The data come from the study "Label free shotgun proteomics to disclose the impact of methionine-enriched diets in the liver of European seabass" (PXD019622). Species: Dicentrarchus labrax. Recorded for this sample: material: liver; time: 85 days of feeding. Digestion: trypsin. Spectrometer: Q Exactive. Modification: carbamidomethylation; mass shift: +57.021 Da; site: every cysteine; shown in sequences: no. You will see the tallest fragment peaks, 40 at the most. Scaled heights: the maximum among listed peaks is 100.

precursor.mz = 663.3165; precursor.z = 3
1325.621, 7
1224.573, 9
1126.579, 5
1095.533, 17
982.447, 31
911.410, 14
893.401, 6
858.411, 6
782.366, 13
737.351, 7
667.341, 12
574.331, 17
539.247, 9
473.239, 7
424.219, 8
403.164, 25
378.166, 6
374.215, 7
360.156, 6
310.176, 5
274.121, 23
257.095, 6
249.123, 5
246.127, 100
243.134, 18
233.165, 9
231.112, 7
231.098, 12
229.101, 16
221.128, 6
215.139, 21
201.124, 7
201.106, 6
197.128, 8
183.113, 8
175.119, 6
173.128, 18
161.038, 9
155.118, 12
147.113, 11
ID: CLELFTELAEDKDNYK [very strong]
Modified residues: only the fixed ones
Matched intensity: 71%
Bond coverage: 13 of 15
Protein match: Heat shock protein 90, alpha (cytosolic), class A member 1, tandem duplicate 2 (hsp90aa1.2, A0A8C4DEJ3)
Protein positions: 421-436
Assigned peaks:
y1 147.11
internal LE-CO 215.14
internal FT-CO 221.13
internal TE 231.10
internal FT-H2O 231.11
internal LE 243.13
a2 246.13
internal FT 249.12
b2 274.12
y2 310.18
internal FTE-H2O 360.16
internal FTE 378.17
b3 403.16
y3 424.22
y4 539.25
y5 667.34
y6 782.37
b7 893.40
y7 911.41
y8 982.45
y9 1095.53
y10 1224.57
y11 1325.62